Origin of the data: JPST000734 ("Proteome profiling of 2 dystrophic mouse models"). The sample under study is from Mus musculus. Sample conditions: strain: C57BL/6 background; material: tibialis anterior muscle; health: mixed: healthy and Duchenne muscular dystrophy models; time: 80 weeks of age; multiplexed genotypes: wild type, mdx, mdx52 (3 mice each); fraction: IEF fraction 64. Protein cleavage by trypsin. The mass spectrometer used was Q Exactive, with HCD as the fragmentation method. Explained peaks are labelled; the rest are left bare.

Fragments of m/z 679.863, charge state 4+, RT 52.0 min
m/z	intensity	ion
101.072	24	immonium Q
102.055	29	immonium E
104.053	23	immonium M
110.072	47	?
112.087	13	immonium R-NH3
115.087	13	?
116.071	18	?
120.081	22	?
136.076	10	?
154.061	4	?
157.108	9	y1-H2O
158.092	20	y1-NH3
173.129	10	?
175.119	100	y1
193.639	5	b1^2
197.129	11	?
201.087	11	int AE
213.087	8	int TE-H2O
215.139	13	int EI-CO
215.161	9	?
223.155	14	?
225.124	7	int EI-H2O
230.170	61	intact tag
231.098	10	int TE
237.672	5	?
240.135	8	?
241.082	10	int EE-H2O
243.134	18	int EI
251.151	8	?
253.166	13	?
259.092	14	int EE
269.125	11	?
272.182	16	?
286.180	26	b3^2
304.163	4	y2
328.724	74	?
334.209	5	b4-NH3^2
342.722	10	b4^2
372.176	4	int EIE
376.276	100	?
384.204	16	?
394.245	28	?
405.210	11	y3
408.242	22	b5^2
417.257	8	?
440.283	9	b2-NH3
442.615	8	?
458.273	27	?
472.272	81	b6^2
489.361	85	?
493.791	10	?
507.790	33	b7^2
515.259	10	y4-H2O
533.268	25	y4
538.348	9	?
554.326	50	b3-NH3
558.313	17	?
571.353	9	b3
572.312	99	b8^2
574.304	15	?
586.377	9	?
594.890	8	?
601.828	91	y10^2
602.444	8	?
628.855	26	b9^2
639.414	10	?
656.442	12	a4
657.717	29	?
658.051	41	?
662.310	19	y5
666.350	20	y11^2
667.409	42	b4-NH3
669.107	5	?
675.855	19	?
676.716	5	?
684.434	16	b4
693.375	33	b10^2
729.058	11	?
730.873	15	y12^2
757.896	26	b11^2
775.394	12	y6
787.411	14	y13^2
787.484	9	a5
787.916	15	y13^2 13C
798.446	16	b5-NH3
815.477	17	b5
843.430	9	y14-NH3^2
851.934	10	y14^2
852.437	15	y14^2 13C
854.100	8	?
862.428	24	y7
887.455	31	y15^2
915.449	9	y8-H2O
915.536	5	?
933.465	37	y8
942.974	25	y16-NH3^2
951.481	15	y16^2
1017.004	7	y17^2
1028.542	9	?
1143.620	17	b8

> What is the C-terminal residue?
R, that is, arginine.

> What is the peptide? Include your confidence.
{"[+229.1629]-RANLMQAEIEELRASLEQTER": "99%"}

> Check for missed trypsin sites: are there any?
2 altogether: after R1 and R13.

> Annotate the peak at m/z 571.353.
m/z 571.353 is identified as b3, representing the first 3 residues (RAN), charge 1+.

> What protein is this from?
Myosin-4 (Myh4, Q5SX39), residues 1681 to 1701.